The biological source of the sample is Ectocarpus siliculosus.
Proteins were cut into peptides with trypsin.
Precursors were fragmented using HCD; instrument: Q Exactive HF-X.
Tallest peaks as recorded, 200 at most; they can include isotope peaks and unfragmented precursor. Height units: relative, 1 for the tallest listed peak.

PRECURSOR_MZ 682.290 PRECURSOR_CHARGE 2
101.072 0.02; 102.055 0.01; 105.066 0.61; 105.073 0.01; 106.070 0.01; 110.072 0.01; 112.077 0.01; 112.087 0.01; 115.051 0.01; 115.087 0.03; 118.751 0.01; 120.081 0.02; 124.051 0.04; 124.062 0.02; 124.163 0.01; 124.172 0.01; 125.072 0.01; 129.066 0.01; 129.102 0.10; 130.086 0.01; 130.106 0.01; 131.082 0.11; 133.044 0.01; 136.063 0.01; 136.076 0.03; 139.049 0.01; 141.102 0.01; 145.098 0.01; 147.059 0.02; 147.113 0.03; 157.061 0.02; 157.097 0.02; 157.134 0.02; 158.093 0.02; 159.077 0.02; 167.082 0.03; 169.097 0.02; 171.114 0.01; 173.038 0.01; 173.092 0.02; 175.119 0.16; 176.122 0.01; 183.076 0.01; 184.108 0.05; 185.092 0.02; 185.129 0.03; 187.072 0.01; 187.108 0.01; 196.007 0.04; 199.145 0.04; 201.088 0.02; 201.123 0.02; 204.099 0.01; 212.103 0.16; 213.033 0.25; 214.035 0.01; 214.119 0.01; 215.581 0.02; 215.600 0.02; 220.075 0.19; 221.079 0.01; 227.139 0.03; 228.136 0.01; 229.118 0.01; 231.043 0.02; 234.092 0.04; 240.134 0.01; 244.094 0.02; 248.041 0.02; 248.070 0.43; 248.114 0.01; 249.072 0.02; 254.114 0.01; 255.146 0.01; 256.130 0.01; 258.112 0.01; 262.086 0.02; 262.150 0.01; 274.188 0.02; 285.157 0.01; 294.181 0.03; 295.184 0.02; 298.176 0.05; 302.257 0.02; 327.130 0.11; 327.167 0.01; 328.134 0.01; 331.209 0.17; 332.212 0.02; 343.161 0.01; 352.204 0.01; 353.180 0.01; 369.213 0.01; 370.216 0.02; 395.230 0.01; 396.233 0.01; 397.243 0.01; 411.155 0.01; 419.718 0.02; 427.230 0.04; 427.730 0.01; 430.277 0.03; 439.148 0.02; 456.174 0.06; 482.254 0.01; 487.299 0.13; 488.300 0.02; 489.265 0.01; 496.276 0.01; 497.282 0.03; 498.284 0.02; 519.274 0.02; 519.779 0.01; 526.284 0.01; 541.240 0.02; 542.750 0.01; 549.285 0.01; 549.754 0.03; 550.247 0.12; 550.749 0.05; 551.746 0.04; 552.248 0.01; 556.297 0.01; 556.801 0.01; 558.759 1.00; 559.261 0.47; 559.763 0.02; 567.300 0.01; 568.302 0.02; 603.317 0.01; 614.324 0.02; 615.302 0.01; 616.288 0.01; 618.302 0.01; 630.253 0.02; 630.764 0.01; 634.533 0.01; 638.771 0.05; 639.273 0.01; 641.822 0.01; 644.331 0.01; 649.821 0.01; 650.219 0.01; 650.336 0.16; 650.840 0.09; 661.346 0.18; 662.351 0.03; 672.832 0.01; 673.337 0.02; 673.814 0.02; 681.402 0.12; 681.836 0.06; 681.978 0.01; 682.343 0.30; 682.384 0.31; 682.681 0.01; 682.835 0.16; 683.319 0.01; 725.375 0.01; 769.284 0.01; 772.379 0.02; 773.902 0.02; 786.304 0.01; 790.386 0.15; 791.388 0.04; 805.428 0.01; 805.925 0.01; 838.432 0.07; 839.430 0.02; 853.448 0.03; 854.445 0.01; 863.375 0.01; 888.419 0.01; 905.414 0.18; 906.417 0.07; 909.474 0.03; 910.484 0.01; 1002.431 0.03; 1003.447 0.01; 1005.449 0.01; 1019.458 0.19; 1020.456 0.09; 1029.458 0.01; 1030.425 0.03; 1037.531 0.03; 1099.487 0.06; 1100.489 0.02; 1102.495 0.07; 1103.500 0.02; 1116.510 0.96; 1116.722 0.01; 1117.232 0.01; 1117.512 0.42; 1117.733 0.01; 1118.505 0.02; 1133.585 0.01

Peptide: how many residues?
Residue count: 12.

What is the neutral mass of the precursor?
1362.565 Da, i.e. (m/z − 1.00728) × 2.

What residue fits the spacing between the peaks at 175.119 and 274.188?
Peak-to-peak difference 99.069; matches valine (V), residue mass 99.068.

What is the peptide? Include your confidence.
SC[Carbamidomethyl]PNDEC[Propionamide]GVGVR
Confidence in the match: high, 90%
Could also be: none

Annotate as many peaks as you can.
y10 2+ (558.759); y10 (1116.510); y10 2+ isotope (559.261); b2 (248.070); y10 isotope (1117.512); y9 (1019.458); a2 (220.075); y6 (661.346); y8 (905.414); y3 (331.209); internal PN (212.103); y1 (175.119); y7 (790.386); y5 (487.299); y10-NH3 2+ (550.247); internal PND (327.130); internal GV-CO (129.102); y9 isotope (1020.456); y8 isotope (906.417); y10-NH3 (1099.487); internal PNDE (456.174); y11 2+ (638.771); y10-NH3 2+ isotope (550.749); internal PN-CO (184.108); y7 isotope (791.388); y10-H2O 2+ (549.754); y4 (430.277); y6 isotope (662.351); y9-NH3 (1002.431); b2 isotope (249.072); y3 isotope (332.212); y10 2+ 2nd isotope (559.763); y10-NH3 isotope (1100.489); y1-NH3 (158.093); internal GV (157.097); y7-H2O (772.379); y2 (274.188); y5 isotope (488.300); immonium R-NH3 (112.087); internal GVG (214.119); a2 isotope (221.079); immonium C(cam) (133.044); y11 2+ isotope (639.273); internal PND isotope (328.134); immonium E (102.055); y1 isotope (176.122); internal GV-CO isotope (130.106)

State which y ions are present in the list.
y1, y2, y3, y4, y5, y6, y7, y8, y9, y10 and y11.

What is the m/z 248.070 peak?
m/z 248.070, ion b2, the first 2 residues (SC), charge 1+.

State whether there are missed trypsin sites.
Missed cleavages: none.